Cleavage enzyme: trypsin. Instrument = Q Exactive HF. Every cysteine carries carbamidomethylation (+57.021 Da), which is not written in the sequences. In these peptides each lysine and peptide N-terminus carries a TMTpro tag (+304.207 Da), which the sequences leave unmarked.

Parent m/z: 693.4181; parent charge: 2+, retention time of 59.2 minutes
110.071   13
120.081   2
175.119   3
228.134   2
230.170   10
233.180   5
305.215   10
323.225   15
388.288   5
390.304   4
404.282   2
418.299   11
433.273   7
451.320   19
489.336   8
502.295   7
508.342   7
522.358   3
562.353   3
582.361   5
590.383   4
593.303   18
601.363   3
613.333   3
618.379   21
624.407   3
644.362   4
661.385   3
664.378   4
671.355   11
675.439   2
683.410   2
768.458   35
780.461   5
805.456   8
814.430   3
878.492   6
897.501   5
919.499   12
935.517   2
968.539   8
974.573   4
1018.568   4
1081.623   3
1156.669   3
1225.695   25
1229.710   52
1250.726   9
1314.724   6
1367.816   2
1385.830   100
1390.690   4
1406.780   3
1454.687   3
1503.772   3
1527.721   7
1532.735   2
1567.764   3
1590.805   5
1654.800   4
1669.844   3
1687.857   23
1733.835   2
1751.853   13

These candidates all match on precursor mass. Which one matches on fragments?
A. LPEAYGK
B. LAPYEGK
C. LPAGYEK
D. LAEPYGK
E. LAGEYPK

Answer: D (LAEPYGK).

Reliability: near certain
Peak assignments:
305.215: cleaved tag
390.304: a1
418.299: b1
451.320: y1
489.336: b2
508.342: y2
590.383: a3
618.379: b3
768.458: y4
878.492: b5
897.501: y5
935.517: b6
968.539: y6
1385.830: parent